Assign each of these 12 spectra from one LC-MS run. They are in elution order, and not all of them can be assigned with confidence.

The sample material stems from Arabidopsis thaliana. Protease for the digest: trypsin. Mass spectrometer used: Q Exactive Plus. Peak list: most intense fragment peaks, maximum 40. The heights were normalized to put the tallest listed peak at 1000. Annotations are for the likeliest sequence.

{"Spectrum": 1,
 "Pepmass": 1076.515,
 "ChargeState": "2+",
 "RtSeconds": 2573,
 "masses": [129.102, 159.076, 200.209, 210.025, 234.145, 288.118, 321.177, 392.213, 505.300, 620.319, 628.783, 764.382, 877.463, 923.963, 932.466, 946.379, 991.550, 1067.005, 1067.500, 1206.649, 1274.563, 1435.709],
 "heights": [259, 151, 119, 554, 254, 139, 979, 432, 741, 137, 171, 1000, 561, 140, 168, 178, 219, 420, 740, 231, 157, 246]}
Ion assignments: y2 +SK at 234.15; y3 +S at 321.18; y4 +A at 392.21; y5 +L at 505.30; y6 +D at 620.32; y8 +GS at 764.38; y9 +I at 877.46; y14 at 1435.71; y18^2+ at 932.47; b2 +AS at 159.08; b3 +E at 288.12; b9 at 946.38; b12 +NTI at 1274.56; y1-H2O at 129.10; b12-H2O^2+ at 628.78; parent-H2O^2+ at 1067.01; parent-NH3^2+ at 1067.50
Putative peptide: ASEANDKN(+0.98)DNTIIGSDLASSK at M+1, probability 0.55 or ASEAN(+0.98)DKNDNTIIGSDLASSK at M+1, probability 0.20 or ASEANDKNDNTIIGSDLASSK at M+2, probability 0.10
Either deamidation, or the instrument picked a heavier isotope.
Taxon: Arabidopsis thaliana; Observed mass: 2151.015 Da (M+1 peak)

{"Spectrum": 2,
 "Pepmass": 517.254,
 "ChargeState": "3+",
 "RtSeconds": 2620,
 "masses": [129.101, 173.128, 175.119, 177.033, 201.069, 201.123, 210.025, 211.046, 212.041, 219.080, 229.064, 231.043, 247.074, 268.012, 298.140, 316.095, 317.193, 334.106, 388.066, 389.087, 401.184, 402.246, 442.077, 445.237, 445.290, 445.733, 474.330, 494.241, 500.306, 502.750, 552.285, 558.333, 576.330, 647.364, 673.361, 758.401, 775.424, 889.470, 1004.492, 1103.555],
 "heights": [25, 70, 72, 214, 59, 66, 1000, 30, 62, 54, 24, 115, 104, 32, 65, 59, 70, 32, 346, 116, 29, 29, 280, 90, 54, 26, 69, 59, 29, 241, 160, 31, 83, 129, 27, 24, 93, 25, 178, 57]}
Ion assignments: y1 +R at 175.12; y3 +AA at 317.19; y4 +K at 445.29; y5 +M at 576.33; y6 +A at 647.36; y7 +Q at 775.42; y8 +N at 889.47; y8^2+ at 445.24; y9 +N(+0.98) at 1004.49; y9^2+ at 502.75; y10 +V at 1103.56; y10^2+ at 552.29; b2 +MN(+0.98) at 247.07; b3 +S at 334.11; y7-NH3 at 758.40; y9-NH3^2+ at 494.24; b2-H2O at 229.06; b3-H2O at 316.10; a2 at 219.08
Putative peptide: MN(+0.98)SLVN(+0.98)NQAMKAAR, probability 0.95
Monoisotopic mass: 1548.7388 Da; Explained intensity: 37%; Bonds covered: 11 of 13; Observed mass: 1548.740 Da

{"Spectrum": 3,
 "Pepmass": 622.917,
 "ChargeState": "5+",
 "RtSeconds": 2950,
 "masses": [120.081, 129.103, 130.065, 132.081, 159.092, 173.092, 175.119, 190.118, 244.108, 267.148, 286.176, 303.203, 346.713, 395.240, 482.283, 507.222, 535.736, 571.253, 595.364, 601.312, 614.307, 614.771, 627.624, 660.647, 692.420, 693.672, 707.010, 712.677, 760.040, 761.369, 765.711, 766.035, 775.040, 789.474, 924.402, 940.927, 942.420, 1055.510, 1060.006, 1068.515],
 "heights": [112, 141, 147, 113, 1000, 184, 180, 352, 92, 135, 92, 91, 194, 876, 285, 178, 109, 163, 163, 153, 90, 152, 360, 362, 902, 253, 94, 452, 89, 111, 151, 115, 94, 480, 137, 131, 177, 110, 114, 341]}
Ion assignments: nothing assigned
Putative peptide: no peptide assigned
Observed mass: 3109.549 Da

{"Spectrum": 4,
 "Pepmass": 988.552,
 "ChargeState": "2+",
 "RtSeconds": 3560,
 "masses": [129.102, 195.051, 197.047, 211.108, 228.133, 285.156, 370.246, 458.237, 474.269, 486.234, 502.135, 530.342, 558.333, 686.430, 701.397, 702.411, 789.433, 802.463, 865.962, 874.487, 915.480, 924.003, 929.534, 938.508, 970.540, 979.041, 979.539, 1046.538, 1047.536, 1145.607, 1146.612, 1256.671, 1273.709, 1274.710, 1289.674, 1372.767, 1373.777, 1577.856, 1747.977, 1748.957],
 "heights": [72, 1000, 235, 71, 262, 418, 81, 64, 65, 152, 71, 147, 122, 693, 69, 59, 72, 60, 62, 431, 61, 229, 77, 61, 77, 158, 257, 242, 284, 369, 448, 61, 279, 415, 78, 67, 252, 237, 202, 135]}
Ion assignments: y5 at 530.34; y7 +GV at 686.43; y10 +NMD at 1046.54; y11 +V at 1145.61; y12 +K at 1273.71; y13 +V at 1372.77; b2 +VQ at 228.13; b3 +G at 285.16; b7 at 701.40; y1-H2O at 129.10; y9-NH3^2+ at 458.24; y12-NH3 at 1256.67; b2-NH3 at 211.11; parent-NH3^2+ at 979.04; parent-NH3^2+ M+1 at 979.54; y10 M+1 at 1047.54; y11 M+1 at 1146.61; y12 M+1 at 1274.71; y13 M+1 at 1373.78
Putative peptide: VQGLGFVKVNMDGVGIGRK at M+2, probability 0.90
Monoisotopic mass: 1973.0881 Da; Explained intensity: 56%; Bonds covered: 8 of 18; Observed mass: 1975.089 Da (M+2 peak)

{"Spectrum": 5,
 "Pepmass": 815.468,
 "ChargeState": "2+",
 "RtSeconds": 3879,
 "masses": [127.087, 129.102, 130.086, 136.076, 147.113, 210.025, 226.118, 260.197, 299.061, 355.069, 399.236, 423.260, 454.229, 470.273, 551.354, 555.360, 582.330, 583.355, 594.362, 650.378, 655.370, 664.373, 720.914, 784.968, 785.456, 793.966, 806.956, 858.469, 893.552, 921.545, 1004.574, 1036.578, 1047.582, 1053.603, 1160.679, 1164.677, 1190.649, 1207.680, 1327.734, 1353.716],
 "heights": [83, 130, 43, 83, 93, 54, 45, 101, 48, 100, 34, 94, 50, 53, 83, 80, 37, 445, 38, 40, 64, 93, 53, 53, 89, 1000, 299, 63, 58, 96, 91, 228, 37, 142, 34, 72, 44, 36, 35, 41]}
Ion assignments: y1 +K at 147.11; y2 +L at 260.20; y3 +Y at 423.26; y4 +K(+43.01) at 594.36; y8 at 1047.58; b3 +RIE at 399.24; b4 +A at 470.27; b5 +I at 583.36; b8 +PQI at 921.55; b9 +D at 1036.58; b10 +K(+43.01) at 1207.68; y1-H2O at 129.10; y1-NH3 at 130.09; b10-NH3 at 1190.65; b11-NH3 at 1353.72; a5 at 555.36; a8 at 893.55; parent-NH3^2+ at 806.96; int(PQ) at 226.12; int(PQID) at 454.23; Y immonium at 136.08
Putative peptide: RIEAIPQIDK(+43.01)YLK, probability 0.90
Monoisotopic mass: 1628.9250 Da; Explained intensity: 49%; Bonds covered: 8 of 12; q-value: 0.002; Taxon: Schistosoma japonicum; Observed mass: 1628.921 Da

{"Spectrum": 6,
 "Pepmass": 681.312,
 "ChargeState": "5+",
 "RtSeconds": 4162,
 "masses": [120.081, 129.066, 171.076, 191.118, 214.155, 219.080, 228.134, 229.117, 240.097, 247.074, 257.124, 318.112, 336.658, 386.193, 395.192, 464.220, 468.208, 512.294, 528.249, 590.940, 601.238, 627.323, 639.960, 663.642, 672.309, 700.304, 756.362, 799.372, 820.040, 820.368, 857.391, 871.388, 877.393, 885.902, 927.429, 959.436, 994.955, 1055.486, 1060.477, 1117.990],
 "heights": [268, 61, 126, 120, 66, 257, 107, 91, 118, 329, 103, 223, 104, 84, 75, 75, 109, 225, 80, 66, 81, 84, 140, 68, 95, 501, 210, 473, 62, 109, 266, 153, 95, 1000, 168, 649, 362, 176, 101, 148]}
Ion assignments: y4 at 512.29; y5 +D at 627.32; y6 +E at 756.36; y7 +D at 871.39; y14^2+ at 857.39; y15^2+ +G at 885.90; y15^3+ at 590.94; y16^2+ +F at 959.44; y16^3+ at 639.96; y17^2+ +A at 994.96; y17^3+ at 663.64; y18^2+ +M at 1060.48; y19^2+ +D at 1117.99; b6 at 601.24; b7 +V at 700.30; b8 +V at 799.37; b9 +Q at 927.43; b9^2+ at 464.22; b10 +Q at 1055.49; b10^2+ at 528.25; y15-NH3^2+ at 877.39; a7 at 672.31; int(DM-CO) at 219.08; int(VQ) at 228.13; int(ID) at 229.12; int(DM) at 247.07; int(QQ) at 257.12; int(DMA) at 318.11; F immonium at 120.08
Putative peptide: GFHGDSVVQQIDMAFGNSN(+0.98)RQEIDEDLHSR, probability 0.45 or GFHGDSVVQQIDMAFGN(+0.98)SNRQEIDEDLHSR, probability 0.45 or GFHGDSVVQQIDMAFGNSNRQ(+0.98)EIDEDLHSR, probability 0.05
These differ only in where the modification sits.
Observed mass: 3401.524 Da

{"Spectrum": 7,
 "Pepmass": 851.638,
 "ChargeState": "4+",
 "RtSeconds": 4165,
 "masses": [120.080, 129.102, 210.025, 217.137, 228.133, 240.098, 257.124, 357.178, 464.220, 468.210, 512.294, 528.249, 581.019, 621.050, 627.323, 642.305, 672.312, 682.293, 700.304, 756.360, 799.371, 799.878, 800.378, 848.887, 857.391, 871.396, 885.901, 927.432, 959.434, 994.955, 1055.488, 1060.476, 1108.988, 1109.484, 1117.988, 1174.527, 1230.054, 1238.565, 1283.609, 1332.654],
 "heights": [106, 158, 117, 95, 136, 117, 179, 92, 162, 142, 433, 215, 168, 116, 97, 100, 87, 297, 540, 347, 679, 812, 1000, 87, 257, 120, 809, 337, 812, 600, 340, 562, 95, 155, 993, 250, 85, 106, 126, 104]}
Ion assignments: y4 at 512.29; y5 +D at 627.32; y6 +E at 756.36; y7 +D at 871.40; y13^2+ at 799.88; y14^2+ +N(+0.98) at 857.39; y15^2+ +G at 885.90; y16^2+ +F at 959.43; y17^2+ +A at 994.96; y18^2+ +M at 1060.48; y19^2+ +D at 1117.99; y20^2+ +I at 1174.53; y21^2+ +Q at 1238.57; b7 at 700.30; b8 +V at 799.37; b9 +Q at 927.43; b9^2+ at 464.22; b10 +Q at 1055.49; b10^2+ at 528.25; b12 +ID at 1283.61; b12^2+ at 642.31; y14-NH3^2+ at 848.89; y19-H2O^2+ at 1108.99; y19-NH3^2+ at 1109.48; y21-NH3^2+ at 1230.05; b7-H2O at 682.29; a7 at 672.31; int(VQ) at 228.13; int(QQ) at 257.12; int(QID) at 357.18; F immonium at 120.08; y13^2+ M+1 at 800.38
Putative peptide: GFHGDSVVQQIDMAFGN(+0.98)SNRQEIDEDLHSR at M+1, probability 0.90
Monoisotopic mass: 3401.5331 Da; Explained intensity: 92%; Bonds covered: 15 of 29; Observed mass: 3402.523 Da (M+1 peak)

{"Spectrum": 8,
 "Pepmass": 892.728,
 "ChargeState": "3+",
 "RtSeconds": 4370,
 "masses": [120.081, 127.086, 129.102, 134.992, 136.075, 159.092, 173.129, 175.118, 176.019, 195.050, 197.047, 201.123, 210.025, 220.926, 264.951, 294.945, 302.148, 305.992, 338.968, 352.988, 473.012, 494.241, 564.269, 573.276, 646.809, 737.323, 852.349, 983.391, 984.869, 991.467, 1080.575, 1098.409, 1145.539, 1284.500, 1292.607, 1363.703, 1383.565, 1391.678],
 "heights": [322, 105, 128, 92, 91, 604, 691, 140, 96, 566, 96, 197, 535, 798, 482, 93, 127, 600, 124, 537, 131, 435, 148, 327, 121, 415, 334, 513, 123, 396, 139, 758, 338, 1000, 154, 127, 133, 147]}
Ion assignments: y1 +R at 175.12; y4 +STM at 494.24; y6 +QD at 737.32; y7 +D at 852.35; y8 +M at 983.39; y9 +N(+0.98) at 1098.41; y10 +W at 1284.50; y11 +V at 1383.57; b2 +TV at 201.12; b9 at 991.47; b11 +PG at 1145.54; b11^2+ at 573.28; b12 +F at 1292.61; b12^2+ at 646.81; b13 +V at 1391.68; b11-H2O^2+ at 564.27; a2 at 173.13; int(PGF) at 302.15; F immonium at 120.08; W immonium at 159.09
Putative peptide: TVAGPRFDM(+15.99)PGFVWN(+0.98)MDQDSTMR at M+1, probability 0.90
Monoisotopic mass: 2674.1614 Da; Explained intensity: 60%; Bonds covered: 11 of 22; Taxon: Arabidopsis thaliana; Observed mass: 2675.162 Da (M+1 peak)

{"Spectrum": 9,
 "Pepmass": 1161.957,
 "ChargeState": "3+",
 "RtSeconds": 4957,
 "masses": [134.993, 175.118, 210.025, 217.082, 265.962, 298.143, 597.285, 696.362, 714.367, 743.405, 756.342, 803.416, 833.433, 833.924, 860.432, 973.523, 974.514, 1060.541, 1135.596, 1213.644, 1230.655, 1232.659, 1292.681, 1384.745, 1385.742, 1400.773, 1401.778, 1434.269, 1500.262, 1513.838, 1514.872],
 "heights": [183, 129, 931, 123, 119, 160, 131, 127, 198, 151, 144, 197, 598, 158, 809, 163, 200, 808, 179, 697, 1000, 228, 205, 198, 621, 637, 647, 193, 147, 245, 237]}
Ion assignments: y1 +R at 175.12; y7 at 803.42; y8 +G at 860.43; y9 +L at 973.52; y10 +S at 1060.54; y12 +GL at 1230.66; y14 +GL at 1400.77; y15 +L at 1513.84; y27^2+ at 1384.75; y28^2+ +V at 1434.27; b7 at 714.37; b12 at 1213.64; b6-H2O at 597.29; b7-H2O at 696.36; b13-H2O at 1292.68; int(SE) at 217.08; y14 M+1 at 1401.78
Putative peptide: GVSELEVGKSNLPAESELELGLGLSLGGGAWKER at M+2, probability 0.90
Monoisotopic mass: 3480.8100 Da; Explained intensity: 62%; Bonds covered: 11 of 33; Observed mass: 3482.849 Da (M+2 peak)

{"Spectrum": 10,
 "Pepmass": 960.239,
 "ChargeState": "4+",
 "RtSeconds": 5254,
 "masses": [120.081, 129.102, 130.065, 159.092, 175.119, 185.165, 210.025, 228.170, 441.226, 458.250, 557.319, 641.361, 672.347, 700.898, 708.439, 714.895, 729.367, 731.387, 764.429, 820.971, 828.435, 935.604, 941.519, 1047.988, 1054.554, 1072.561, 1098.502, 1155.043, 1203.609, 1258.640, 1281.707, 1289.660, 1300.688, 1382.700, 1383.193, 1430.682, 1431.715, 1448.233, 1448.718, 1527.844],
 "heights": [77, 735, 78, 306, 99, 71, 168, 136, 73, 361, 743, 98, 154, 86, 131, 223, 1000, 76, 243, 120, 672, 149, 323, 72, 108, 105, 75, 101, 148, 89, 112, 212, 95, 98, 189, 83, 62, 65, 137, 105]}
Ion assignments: y1 +R at 175.12; y3 +PW at 458.25; y4 +V at 557.32; y5 +D at 672.35; y6 +G at 729.37; y7 +V at 828.44; y8 +L at 941.52; y9 +M at 1072.56; y10 +W at 1258.64; y12 +GD at 1430.68; y17^2+ at 1047.99; y18^2+ +T at 1098.50; y19^2+ +L at 1155.04; b2 +VK at 228.17; b8 at 935.60; b12 at 1281.71; b12^2+ at 641.36; b13^2+ +F at 714.90; b14 +V at 1527.84; b14^2+ at 764.43; b15^2+ +L at 820.97; b23^2+ at 1289.66; b24^2+ +W at 1382.70; y3-NH3 at 441.23; y9-H2O at 1054.55; int(PLRLLD) at 708.44; F immonium at 120.08; W immonium at 159.09; b24^2+ M+1 at 1383.19
Putative peptide: VKPLRLLDGSSDFVLTYEDKEGDWMLVGDVPWR at M+2, probability 0.98
Monoisotopic mass: 3834.9291 Da; Explained intensity: 78%; Bonds covered: 17 of 32; Observed mass: 3836.927 Da (M+2 peak)

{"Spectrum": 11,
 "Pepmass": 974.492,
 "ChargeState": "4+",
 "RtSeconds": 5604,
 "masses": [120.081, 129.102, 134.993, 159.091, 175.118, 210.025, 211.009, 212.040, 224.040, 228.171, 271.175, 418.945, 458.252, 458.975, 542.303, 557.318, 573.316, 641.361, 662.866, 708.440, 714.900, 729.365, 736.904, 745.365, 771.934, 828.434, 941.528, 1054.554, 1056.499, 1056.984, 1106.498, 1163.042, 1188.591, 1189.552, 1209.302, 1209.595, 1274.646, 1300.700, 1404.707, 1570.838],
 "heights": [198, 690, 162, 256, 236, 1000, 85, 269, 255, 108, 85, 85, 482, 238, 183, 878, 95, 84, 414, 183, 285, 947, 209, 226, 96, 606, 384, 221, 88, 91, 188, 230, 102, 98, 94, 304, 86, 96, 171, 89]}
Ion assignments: y1 +R at 175.12; y3 +PW at 458.25; y4 +V at 557.32; y6 +GD at 729.37; y7 +V at 828.43; y8 +L at 941.53; y10 +WM(+15.99) at 1274.65; y18^2+ at 1106.50; y19^2+ +L at 1163.04; b2 +(+43.01)-VK at 271.18; b12^2+ at 662.87; b14 +FV at 1570.84; int(PLRLLD) at 708.44; F immonium at 120.08; W immonium at 159.09
Putative peptide: (+43.01)-VKPLRLLDGSSDFVLTYEDKEGDWM(+15.99)LVGDVPWR, probability 0.25
Observed mass: 3893.939 Da

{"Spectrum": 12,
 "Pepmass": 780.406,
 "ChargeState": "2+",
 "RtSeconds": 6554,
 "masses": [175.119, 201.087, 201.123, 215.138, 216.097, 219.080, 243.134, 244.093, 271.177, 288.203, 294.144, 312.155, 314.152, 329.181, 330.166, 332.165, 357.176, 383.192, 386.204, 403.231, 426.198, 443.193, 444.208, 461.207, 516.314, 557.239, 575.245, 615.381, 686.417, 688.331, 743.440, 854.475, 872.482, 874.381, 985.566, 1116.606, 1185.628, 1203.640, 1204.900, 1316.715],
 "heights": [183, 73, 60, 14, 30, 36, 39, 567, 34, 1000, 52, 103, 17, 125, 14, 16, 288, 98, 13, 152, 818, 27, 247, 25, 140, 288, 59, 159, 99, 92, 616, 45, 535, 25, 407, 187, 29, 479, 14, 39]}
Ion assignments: y1 +R at 175.12; y2 +I at 288.20; y3 +D at 403.23; y4 +L at 516.31; y5 +V at 615.38; y6 +A at 686.42; y7 +G at 743.44; y8 +E at 872.48; y9 +L at 985.57; y10 +M at 1116.61; y11 +S at 1203.64; y12 +I at 1316.72; b2 +(+43.01)-AE at 244.09; b3 +I at 357.18; b4 +S at 444.21; b5 +M at 575.25; b6 +L at 688.33; y2-NH3 at 271.18; y3-NH3 at 386.20; y8-H2O at 854.48; y11-H2O at 1185.63; b4-H2O at 426.20; b5-H2O at 557.24; a2 at 216.10; a3 at 329.18; int(IS) at 201.12; int(EI-CO) at 215.14; int(SM) at 219.08; int(EI) at 243.13; int(EIS-H2O) at 312.16; int(ISM-H2O) at 314.15; int(EIS) at 330.17; int(ISM) at 332.17; int(EISM) at 461.21
Putative peptide: (+43.01)-AEISMLEGAVLDIR, probability 0.90
Monoisotopic mass: 1558.8025 Da; Explained intensity: 96%; Bonds covered: 12 of 13; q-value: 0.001; Taxon: Schistosoma japonicum; Observed mass: 1558.797 Da